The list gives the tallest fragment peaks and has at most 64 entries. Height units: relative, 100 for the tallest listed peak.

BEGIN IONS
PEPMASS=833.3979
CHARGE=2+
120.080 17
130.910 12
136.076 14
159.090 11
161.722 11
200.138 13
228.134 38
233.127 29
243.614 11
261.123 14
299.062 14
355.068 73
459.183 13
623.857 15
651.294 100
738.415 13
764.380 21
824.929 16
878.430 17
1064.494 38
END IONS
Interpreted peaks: 136.076 [Y immonium] | 159.090 [W immonium] | 200.138 [a3] | 228.134 [b3] | 233.127 [internal PY-CO] | 261.123 [internal PY] | 651.294 [y5] | 764.380 [y6] | 878.430 [y7] | 1064.494 [y8]
Interpretation: GGLNPYWNIPDEYK (prob. 90%)
PTMs: none
Calculated mass: 1664.7835 Da
Error: -1.3 ppm
Backbone bonds with an ion: 5 of 13
Source protein: Protein involved in gliding motility SprC (SAMN05444388_108160, A0A1M5RIS8)
Protein positions: 411-424
Observed mass: 1664.781 Da
Specificity: one end was not made by the enzyme

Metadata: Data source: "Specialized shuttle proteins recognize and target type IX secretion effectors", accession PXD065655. Sample: Flavobacterium johnsoniae. Sample details: strain: CJ1827 (streptomycin-resistant derivative of ATCC 17061); material: cell lysate; medium: Casitone Yeast Extract (CYE); extract: anti-GFP co-immunoprecipitation after DSSO cross-linking. Proteins were proteolysed with trypsin. MS instrument: Q Exactive Plus. Peaks come from MaxQuant's processed lists, in which most multiply charged fragments are given as 1+.